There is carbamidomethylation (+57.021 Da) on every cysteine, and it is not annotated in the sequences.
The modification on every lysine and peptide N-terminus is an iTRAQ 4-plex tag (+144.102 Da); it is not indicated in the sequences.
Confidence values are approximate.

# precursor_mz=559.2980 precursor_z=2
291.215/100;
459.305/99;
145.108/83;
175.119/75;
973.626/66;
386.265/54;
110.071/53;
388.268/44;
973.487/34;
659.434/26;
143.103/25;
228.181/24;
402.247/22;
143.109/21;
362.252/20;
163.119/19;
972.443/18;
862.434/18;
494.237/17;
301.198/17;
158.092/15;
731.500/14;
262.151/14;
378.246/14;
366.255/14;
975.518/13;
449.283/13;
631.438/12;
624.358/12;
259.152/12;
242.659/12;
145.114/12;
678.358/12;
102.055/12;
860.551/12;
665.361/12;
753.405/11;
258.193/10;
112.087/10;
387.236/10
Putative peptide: GYELAHQR, 99%
Mods: only the fixed ones | Monoisotopic mass: 1116.5798 Da | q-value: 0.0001 | Protein match: Glutathione hydrolase 1 proenzyme (Ggt1, Q60928) | Residues: 139-146 | Organism: Mus musculus | Precursor neutral mass: 1116.581 Da
Peaks accounted for:
- 175.119: y1+
- 624.358: y5+
- 753.405: y6+
- 494.237: b3+
- 678.358: b5+
- 158.092: y1-NH3+
- 102.055: Imm-E
- 110.071: Imm-H
- 112.087: Imm-R-NH3
- 145.108: cleaved tag

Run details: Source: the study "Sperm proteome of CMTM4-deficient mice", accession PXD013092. Species of origin: Mus musculus. The sample: material: sperm; itraq mix: Cmtm4 knockout and wild type. The proteins underwent trypsin digestion. Data acquired on Q Exactive.